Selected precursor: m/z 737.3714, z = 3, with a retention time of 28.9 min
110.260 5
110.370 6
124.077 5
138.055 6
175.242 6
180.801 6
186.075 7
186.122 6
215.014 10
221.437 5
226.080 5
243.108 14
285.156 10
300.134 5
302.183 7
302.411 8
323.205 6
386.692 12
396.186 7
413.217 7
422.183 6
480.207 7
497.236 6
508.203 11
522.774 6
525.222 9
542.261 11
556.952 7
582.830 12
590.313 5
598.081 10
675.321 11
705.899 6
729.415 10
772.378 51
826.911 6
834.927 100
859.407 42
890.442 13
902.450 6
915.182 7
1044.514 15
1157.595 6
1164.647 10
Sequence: LGNQEPGGQTALK(cam)SPPGVC(cam)SR
Posterior probability: 0.40
Competing matches: anything else (confidence 0.60)
Measured neutral mass: 2209.092 Da
Explained peaks: int(NQ) = 243.108 | b3 = 285.156 | y7^2+ = 386.692 | b4-17 = 396.186 | b4 = 413.217 | y3 = 422.183 | y9^2+ = 522.774 | b5-17 = 525.222 | b5 = 542.261 | y6 = 675.321 | y7 = 772.378 | y16^2+ = 834.927 | y8 = 859.407 | y17-18^2+ = 890.442 | y9 = 1044.514 | y10 = 1157.595

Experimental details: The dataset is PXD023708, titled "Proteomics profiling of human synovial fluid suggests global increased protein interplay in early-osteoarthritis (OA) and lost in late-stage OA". Species of origin: Homo sapiens. Sample conditions: material: synovial fluid; clinical group: knee osteoarthritis. Protease used: trypsin. For these measurements the instrument was Q Exactive HF-X and fragmentation was done by HCD.